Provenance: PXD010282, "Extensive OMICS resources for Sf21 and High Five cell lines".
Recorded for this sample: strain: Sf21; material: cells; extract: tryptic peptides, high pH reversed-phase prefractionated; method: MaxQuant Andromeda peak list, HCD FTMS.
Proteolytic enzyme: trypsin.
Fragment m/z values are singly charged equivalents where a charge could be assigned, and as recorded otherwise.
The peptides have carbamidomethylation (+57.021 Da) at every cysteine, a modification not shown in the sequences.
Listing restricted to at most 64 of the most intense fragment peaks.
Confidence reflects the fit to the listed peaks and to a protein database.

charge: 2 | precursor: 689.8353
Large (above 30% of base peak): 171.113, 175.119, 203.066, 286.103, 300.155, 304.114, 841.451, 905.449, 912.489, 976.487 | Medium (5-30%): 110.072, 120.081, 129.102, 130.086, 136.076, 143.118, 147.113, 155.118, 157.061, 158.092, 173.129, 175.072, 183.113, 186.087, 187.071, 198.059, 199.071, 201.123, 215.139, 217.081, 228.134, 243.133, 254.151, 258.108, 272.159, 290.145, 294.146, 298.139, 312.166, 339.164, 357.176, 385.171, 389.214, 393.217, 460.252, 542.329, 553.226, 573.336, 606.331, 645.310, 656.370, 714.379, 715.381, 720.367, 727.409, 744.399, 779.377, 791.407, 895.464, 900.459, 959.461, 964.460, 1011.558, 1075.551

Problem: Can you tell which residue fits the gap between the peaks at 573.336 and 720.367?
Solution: The observed gap, 147.031, agrees with the residue mass of methionine (M) with oxidation, 147.035.

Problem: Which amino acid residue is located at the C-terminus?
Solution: R = arginine.

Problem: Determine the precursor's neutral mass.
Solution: Using (m/z − 1.00728) × 2, the mass is 1377.656 Da.

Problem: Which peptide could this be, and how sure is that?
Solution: {"SDTVANAM[Oxidation]LAVDR": "99%"}

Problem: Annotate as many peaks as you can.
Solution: 158.09 is y1-NH3, 175.07 is a2, 175.12 is y1, 203.07 is b2, 254.15 is int TVA-H2O, 272.16 is int TVA, 286.10 is b3-H2O, 290.15 is y2, 304.11 is b3, 385.17 is b4-H2O, 389.21 is y3, 460.25 is y4, 573.34 is y5, 656.37 is y6-CH4SO, 720.37 is y6, 727.41 is y7-CH4SO, 791.41 is y7, 841.45 is y8-CH4SO, 905.45 is y8, 912.49 is y9-CH4SO, 959.46 is y9-NH3, 976.49 is y9, 1011.56 is y10-CH4SO, 1075.55 is y10

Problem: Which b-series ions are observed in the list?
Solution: b2 and b3.